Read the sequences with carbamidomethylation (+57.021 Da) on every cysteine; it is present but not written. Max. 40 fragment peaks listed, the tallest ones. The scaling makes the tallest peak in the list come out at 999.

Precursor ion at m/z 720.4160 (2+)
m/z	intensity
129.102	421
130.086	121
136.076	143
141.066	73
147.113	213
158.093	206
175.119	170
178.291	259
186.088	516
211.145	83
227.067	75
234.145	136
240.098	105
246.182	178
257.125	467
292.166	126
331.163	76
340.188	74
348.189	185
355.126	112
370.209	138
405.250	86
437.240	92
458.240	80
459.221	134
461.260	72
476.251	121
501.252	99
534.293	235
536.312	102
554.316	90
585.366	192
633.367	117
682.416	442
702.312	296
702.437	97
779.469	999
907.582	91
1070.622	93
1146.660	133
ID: NAAIYKPPPLEVK (0.99)
PTMs: none
Chemical formula: C68H110N16O18
Error: -0.7 ppm
Intensity explained: 69%
Precursor neutral mass: 1438.817 Da
Residues whose order the peaks leave open: N1-A2, Y5-K6, P9-E11
Marked peaks: {"129.10": "y1-H2O+", "130.09": "y1-NH3+", "136.08": "imm Y", "147.11": "y1+", "158.09": "a2+", "186.09": "b2+", "211.15": "internal-PL", "240.10": "b3-NH3+", "246.18": "y2+", "257.13": "b3+", "292.17": "internal-YK", "340.19": "internal-PLE", "370.21": "b4+", "405.25": "internal-IYK", "437.24": "internal-PPLE", "534.29": "internal-PPPLE", "536.31": "internal-PPLEV", "585.37": "y5+", "633.37": "internal-PPPLEV", "682.42": "y6+", "779.47": "y7+", "1070.62": "y9+"}

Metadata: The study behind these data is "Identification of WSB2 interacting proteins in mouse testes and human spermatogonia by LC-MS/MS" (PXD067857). Species in the dataset: Homo sapiens and Mus musculus. Digestion enzyme: trypsin. Instrument = Orbitrap Fusion Lumos. Where isotope peaks gave a fragment's charge, it was converted to its singly charged m/z.